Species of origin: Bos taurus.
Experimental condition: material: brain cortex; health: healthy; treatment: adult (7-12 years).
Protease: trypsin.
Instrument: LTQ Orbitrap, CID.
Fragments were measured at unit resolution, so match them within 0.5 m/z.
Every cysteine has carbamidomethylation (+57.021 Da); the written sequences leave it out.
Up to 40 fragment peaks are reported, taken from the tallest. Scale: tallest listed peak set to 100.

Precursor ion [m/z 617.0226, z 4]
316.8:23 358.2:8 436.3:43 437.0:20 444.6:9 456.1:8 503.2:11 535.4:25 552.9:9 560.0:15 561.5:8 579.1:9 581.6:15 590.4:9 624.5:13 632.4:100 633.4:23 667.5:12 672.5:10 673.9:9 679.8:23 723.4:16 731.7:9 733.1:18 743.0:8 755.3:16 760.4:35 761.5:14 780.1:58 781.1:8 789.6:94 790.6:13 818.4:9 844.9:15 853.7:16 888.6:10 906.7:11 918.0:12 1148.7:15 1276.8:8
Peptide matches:
1. KGEDGSGEKSEDQDDQKPGSSER (almost certain, 99%)
Modified residues: none
Molecular formula: C95H153N31O46
Mass error: +1.1 ppm
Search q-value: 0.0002
Order not fixed by the main ion series: G2-E11, D12-Q13, D15-K17, G19-R23
Labelled peaks: y5 (535.4), b11²⁺ (552.9), y10²⁺ (560.0), y6 (632.4), y6+i (633.4), y12-H2O²⁺ (672.5), b14²⁺ (731.7), y7 or b8 (760.4), y22³⁺ (780.1), y14²⁺ or b15²⁺ (789.6), y15²⁺ or b16²⁺ (853.7), y8 or b9 (888.6)